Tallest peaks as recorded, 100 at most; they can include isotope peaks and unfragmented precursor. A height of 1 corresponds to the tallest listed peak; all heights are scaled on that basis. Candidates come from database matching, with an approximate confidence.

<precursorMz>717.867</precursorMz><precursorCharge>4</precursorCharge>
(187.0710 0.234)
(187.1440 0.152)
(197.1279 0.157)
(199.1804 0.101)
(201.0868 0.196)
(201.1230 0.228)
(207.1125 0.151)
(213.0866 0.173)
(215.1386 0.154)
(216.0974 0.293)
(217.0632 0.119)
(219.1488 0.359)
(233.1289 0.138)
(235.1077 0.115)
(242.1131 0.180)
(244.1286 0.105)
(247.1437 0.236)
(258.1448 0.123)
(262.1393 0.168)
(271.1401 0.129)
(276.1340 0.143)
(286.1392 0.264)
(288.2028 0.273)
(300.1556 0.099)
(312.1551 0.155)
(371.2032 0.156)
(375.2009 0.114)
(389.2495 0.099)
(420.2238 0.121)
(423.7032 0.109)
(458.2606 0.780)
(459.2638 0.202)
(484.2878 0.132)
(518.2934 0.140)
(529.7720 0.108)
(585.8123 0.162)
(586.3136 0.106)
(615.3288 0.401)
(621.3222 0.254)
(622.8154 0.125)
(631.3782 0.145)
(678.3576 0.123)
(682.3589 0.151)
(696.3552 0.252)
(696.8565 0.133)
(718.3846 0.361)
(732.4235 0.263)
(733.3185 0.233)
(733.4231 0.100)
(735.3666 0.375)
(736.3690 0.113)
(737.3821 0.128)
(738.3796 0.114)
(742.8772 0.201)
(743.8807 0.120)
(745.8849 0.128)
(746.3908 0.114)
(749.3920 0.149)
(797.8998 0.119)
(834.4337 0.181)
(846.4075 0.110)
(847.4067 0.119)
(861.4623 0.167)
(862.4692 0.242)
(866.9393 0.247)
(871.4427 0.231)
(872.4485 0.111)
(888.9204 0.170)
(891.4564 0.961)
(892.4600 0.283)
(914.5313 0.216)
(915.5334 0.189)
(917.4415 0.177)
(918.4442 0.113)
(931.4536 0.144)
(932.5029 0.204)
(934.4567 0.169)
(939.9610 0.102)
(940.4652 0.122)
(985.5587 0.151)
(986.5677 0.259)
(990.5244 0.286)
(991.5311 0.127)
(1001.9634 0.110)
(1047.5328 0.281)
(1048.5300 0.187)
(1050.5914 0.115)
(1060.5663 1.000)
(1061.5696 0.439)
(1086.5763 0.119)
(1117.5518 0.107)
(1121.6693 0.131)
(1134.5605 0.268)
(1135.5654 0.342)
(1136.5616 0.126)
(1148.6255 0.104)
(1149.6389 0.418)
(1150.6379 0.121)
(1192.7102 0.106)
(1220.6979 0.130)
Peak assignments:
| m/z | ion |
|---|---|
| 244.13 | y2-H2O |
| 258.14 | int VTG |
| 262.14 | y2 |
| 271.14 | int GVN |
| 286.14 | int EGV |
| 312.16 | int PVD |
| 371.20 | b3 |
| 458.26 | y4 |
| 459.26 | y4 iso1 |
| 484.29 | b4 |
| 529.77 | b9^2 |
| 615.33 | b5 |
| 621.32 | y5 |
| 622.82 | b11^2 |
| 696.36 | b12^2 |
| 696.86 | b12^2 iso1 |
| 735.37 | y6 |
| 736.37 | y6 iso1 |
| 745.88 | b13^2 |
| 746.39 | b13^2 iso1 |
| 834.43 | y7 |
| 866.94 | b16-NH3^2 |
| 891.46 | y8 |
| 892.46 | y8 iso1 |
| 931.45 | b17-NH3^2 |
| 939.96 | b17^2 |
| 940.47 | b17^2 iso1 |
| 990.52 | y9 |
| 991.53 | y9 iso1 |
Leading candidate: RVDLMKEEGVSFVTGTEVGVNYPVDK
Est. probability: 99%
Modifications: none
Formula: C126H202N32O42S
Share of listed intensity explained: 33%
Bond coverage: 14 of 25
Protein: Glutamate synthase, small subunit (gltD-2, Q8KFC5)
Protein positions: 209-234
Taxon: Chlorobaculum tepidum
Stretches of unproven order: R1-D3, K6-G9, V10-S11, T14-E17, P23-V24, D25-K26
Probable second peptide in the scan: VFQPTLTLDWSK (2+), giving b2 247.14, b3 375.20, y3 420.22, y7 862.47, y9 1060.57

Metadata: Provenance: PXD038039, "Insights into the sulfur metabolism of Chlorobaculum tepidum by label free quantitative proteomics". Material from Chlorobaculum tepidum TLS was analysed. Sample details: material: whole cell lysate; time: 20 hours post incubation. Proteolysis was carried out with trypsin. Fragment ions were generated by HCD.